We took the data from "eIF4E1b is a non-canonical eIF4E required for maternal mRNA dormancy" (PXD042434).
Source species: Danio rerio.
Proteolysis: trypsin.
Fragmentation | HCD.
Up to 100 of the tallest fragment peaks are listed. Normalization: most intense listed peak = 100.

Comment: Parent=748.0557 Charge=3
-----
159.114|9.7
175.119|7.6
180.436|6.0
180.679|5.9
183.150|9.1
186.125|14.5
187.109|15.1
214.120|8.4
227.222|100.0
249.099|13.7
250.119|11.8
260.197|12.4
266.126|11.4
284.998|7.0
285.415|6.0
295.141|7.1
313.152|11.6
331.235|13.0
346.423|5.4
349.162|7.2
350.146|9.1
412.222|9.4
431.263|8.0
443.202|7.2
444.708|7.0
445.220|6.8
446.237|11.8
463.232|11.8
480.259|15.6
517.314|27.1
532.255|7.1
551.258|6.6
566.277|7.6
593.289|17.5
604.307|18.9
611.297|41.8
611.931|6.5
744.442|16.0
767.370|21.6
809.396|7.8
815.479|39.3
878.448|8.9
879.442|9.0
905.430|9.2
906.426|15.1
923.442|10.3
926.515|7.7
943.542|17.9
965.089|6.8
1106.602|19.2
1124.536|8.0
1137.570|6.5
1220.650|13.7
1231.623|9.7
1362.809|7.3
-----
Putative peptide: QHTIMPTNVNYQANIWALK, 99%
Formula: C101H156N28O28S; Error: +3.9 ppm; Organism: Danio rerio; Neutral mass: 2241.145 Da
Marked peaks:
ion	m/z
y2 +LK	260.20
y3 +A	331.24
y4 +W	517.31
y6 +NI	744.44
y7 +A	815.48
y8 +Q	943.54
y9 +Y	1106.60
y10 +N	1220.65
b2 +QH	266.13
b4 +TI	480.26
b5 +M	611.30
b7 +PT	809.40
b8 +N	923.44
y8-NH3	926.52
b2-NH3	249.10
b3-H2O	349.16
b3-NH3	350.15
b4-NH3	463.23
b5-H2O	593.29
b8-H2O	905.43
internal NV-CO	186.13
internal NV	214.12
internal PTN-H2O	295.14
internal PTN	313.15
internal PTNV	412.22